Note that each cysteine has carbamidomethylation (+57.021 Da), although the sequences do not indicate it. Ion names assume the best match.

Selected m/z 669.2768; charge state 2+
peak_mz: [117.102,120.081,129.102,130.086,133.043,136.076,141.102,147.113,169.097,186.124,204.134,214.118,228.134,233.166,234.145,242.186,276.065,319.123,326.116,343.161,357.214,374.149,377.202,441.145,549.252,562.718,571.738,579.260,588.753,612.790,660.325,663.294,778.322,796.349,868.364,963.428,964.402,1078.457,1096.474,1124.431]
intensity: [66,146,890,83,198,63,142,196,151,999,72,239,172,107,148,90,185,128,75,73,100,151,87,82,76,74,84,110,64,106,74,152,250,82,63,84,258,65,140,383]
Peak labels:
147.113: y1+ +K
377.202: y3+ +TE
549.252: y5+ +GD
663.294: y6+ +N
778.322: y7+ +D
964.402: y8+ +W
1124.431: y9+ +C
562.718: y9++
214.118: b2+ +NV
374.149: b3+ +C
129.102: y1-H2O+
130.086: y1-NH3+
186.124: a2+
133.043: immonium C(cam)
Hits:
1) NVCWDNGDTEK	99%
Calculated mass: 1336.5354 Da | Error: +2.7 ppm | Share of listed intensity explained: 60% | Backbone bonds with an ion: 7 of 10 | Neutral mass: 1336.539 Da | Order not fixed by the main ion series: N1-V2, G7-D8, T9-E10

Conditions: The sample material stems from Homo sapiens. Fragmented by HCD.